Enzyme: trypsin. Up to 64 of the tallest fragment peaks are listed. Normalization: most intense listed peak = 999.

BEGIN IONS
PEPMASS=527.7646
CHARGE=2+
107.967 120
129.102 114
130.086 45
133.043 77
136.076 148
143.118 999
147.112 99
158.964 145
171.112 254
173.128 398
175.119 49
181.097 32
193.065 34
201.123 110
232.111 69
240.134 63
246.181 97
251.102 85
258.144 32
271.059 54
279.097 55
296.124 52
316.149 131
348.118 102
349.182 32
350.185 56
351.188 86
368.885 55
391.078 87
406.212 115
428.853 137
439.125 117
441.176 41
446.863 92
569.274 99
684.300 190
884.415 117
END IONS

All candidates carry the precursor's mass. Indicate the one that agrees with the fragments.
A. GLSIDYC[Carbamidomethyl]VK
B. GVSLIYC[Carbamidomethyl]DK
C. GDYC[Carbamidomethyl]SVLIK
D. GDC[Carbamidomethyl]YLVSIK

Option A.

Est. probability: 99%
Fragment matches:
| m/z | ion |
|---|---|
| 129.102 | y1-H2O |
| 130.086 | y1-NH3 |
| 133.043 | imm(C(cam)) |
| 136.076 | imm(Y) |
| 143.118 | a2 |
| 147.112 | y1 |
| 171.112 | b2 |
| 173.128 | LS-CO internal |
| 201.123 | LS internal |
| 240.134 | b3-H2O |
| 246.181 | y2 |
| 251.102 | DY-CO internal |
| 258.144 | b3 |
| 279.097 | DY internal |
| 316.149 | SID internal |
| 406.212 | y3 |
| 439.125 | DYC[Carbamidomethyl] internal |
| 569.274 | y4 |
| 684.300 | y5 |
| 884.415 | y7 |